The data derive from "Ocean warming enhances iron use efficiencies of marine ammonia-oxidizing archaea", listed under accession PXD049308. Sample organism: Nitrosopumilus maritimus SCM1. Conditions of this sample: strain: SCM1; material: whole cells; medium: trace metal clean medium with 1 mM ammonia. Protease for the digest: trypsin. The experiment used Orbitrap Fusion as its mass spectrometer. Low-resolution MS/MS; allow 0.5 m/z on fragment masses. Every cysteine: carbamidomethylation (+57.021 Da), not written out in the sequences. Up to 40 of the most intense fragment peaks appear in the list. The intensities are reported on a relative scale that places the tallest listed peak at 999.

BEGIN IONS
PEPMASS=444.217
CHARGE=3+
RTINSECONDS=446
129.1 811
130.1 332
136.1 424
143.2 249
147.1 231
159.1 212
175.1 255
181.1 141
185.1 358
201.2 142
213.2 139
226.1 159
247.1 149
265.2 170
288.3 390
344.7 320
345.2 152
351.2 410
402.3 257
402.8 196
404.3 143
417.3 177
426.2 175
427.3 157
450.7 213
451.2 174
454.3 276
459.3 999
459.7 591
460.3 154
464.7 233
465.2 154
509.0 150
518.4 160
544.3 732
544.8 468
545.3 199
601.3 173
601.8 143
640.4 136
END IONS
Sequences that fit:
* ENGLNDRDELR, 99%
Modified residues: none | Calculated mass: 1329.6273 Da | Share of listed intensity explained: 31% | Bond coverage: 8 of 10 | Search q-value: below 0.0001 | Protein match: Adenylate kinase (adkA, A9A5A0) | Residues: 50-60 | Species: Nitrosopumilus maritimus | Neutral mass: 1329.629 Da | Stretches of unproven order: G3-L4, R7-D8
Fragment ions:
| m/z | ion |
|---|---|
| 459.3 | y(7) 2+ |
| 544.3 | y(9) 2+ |
| 288.3 | y(2) |
| 344.7 | y(5) 2+ |
| 402.3 | y(6) 2+ |
| 175.1 | y(1) |
| 417.3 | y(3) |
| 601.3 | y(10) 2+ |
| 226.1 | b(2)-H2O |